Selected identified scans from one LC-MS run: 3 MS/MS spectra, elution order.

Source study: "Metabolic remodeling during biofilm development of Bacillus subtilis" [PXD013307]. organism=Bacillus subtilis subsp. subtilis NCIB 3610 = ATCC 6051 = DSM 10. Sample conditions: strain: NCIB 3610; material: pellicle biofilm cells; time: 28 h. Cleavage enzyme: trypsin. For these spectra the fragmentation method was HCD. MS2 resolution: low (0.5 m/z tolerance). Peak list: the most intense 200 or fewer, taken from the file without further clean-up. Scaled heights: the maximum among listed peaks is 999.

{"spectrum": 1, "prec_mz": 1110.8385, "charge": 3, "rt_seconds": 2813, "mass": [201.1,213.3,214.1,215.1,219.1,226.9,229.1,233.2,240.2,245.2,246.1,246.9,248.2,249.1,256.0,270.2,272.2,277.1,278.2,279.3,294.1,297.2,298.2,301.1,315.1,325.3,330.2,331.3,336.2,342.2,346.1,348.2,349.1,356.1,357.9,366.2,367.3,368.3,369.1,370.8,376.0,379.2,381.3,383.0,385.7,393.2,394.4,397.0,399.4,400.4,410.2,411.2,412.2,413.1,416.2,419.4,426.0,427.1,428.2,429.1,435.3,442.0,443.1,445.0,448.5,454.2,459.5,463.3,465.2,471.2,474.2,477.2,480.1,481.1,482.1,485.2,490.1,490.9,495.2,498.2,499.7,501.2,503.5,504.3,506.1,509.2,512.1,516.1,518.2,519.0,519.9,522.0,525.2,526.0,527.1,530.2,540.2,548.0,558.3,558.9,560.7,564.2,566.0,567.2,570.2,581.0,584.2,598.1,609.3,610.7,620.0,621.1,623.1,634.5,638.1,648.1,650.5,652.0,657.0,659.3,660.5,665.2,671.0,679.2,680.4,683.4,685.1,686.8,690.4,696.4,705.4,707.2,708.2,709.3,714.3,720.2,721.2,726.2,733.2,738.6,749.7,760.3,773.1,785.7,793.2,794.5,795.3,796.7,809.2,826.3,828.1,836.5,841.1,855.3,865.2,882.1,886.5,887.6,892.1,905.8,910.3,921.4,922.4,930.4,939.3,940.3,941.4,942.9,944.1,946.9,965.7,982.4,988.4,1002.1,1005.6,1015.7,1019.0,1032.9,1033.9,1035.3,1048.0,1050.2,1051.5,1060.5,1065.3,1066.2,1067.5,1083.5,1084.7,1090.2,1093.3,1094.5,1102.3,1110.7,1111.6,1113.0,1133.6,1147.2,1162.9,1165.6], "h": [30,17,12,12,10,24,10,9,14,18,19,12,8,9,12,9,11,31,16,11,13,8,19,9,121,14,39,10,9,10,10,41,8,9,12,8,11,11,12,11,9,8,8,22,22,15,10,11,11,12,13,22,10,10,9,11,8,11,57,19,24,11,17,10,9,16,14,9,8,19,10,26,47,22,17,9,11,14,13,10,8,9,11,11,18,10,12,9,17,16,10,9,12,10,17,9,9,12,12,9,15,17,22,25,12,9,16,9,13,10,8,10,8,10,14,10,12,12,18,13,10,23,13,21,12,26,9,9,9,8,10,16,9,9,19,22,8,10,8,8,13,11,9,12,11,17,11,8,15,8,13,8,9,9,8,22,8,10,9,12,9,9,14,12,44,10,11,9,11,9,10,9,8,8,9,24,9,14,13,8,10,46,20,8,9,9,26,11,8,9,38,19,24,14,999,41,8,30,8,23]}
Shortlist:
* EAFEAC(cam)M(ox)PIFSLM(ox)GENIQYQGPAGSGQHTK (prob. 0.90)
Assigned peaks: 248.2 -> y2, 714.3 -> y7, 939.3 -> y10, 1067.5 -> y11, 886.5 -> y17++, 1133.6 -> y21++, 201.1 -> b2, 348.2 -> b3, 477.2 -> b4, 855.3 -> b7, 428.2 -> b7++, 930.4 -> b16++, 696.4 -> y7-H2O, 330.2 -> b3-H2O, 940.3 -> y10 iso1

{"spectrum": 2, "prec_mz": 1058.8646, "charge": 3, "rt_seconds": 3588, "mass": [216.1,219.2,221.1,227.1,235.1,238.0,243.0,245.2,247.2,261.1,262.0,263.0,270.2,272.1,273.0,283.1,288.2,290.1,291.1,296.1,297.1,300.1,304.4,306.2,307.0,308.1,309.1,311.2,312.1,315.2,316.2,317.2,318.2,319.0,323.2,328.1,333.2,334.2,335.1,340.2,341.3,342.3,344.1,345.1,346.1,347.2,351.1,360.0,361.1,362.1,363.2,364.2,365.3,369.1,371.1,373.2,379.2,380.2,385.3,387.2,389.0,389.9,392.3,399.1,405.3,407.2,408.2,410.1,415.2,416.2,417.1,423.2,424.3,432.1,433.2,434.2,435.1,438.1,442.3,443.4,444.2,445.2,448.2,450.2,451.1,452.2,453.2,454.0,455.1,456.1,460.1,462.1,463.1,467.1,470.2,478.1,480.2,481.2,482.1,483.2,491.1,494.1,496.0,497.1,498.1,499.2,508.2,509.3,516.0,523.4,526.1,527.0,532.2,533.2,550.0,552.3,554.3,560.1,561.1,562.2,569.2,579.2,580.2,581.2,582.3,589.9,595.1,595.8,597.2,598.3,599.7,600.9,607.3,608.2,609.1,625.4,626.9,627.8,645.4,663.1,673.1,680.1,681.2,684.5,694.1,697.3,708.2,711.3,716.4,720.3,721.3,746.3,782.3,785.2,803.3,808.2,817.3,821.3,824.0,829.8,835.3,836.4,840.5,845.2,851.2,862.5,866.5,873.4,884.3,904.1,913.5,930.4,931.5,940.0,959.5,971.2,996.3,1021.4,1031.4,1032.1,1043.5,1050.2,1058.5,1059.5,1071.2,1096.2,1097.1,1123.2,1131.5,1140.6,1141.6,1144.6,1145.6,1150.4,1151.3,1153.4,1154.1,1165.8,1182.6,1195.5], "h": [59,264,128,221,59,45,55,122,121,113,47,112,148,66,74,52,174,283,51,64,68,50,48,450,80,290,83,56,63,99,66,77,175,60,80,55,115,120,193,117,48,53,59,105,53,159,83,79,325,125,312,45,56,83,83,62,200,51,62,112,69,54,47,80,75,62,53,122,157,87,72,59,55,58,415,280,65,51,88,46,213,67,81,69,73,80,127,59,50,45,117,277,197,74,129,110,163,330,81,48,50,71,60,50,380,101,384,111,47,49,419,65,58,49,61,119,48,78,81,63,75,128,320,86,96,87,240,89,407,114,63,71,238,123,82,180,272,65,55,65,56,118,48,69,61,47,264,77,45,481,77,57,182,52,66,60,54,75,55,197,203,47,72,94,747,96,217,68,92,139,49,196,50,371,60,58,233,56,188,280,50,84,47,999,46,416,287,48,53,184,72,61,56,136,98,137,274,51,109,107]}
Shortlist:
* YGSAFVPM(ox)DEALAQVVIDLSNRPHLEMR (prob. 0.99)
Assigned peaks: 306.2 -> y2, 782.3 -> y6, 904.1 -> y15++, 940.0 -> y16++, 996.3 -> y17++, 1096.2 -> y19++, 221.1 -> b2, 308.1 -> b3, 379.2 -> b4, 526.1 -> b5, 625.4 -> b6, 290.1 -> b3-H2O, 361.1 -> b4-H2O, 607.3 -> b6-H2O, 626.9 -> y16+++ or y10++, 380.2 -> b4 iso1, 527.0 -> b5 iso1, 608.2 -> b6-H2O iso1

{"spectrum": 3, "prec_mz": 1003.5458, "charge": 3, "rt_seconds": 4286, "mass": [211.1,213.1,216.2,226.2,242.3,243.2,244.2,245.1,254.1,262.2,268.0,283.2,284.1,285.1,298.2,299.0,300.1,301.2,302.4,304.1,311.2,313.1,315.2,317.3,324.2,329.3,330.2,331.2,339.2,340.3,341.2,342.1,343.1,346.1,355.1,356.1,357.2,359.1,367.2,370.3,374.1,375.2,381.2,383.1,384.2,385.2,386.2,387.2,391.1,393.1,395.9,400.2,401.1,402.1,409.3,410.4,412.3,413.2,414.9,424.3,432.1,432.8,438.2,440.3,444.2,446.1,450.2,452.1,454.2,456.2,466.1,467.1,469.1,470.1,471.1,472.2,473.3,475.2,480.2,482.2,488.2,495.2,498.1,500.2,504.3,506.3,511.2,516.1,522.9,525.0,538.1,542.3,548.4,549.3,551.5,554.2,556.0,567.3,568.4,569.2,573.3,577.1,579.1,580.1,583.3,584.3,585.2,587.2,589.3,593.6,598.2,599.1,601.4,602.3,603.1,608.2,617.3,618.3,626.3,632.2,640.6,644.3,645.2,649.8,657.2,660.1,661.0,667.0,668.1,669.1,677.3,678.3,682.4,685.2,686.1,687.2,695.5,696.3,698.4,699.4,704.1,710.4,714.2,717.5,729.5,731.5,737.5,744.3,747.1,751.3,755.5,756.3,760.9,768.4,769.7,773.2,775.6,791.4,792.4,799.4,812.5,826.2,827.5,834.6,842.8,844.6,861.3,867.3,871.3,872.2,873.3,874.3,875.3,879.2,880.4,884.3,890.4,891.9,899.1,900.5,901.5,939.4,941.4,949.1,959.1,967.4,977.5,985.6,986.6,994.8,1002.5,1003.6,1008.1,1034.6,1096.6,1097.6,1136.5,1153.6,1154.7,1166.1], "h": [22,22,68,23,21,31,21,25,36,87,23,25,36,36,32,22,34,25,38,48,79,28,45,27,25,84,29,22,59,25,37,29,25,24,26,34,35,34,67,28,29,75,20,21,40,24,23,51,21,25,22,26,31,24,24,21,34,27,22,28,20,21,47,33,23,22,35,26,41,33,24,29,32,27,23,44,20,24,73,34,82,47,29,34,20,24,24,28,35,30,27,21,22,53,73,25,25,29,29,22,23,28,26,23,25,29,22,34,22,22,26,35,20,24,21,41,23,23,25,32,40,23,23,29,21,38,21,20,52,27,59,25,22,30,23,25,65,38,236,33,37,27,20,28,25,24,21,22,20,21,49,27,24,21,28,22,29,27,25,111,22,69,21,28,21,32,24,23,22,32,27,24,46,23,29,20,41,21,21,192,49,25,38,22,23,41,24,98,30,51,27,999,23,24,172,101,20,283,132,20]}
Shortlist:
* QSIPLGVIAGFADATGGGGWGPVTTPILLSR (prob. 0.99)
Assigned peaks: 262.2 -> y2, 375.2 -> y3, 488.2 -> y4, 601.4 -> y5, 698.4 -> y6, 799.4 -> y7, 900.5 -> y8, 1096.6 -> y10, 1153.6 -> y11, 216.2 -> b2, 695.5 -> b7, 699.4 -> y6 iso1, 901.5 -> y8 iso1, 1097.6 -> y10 iso1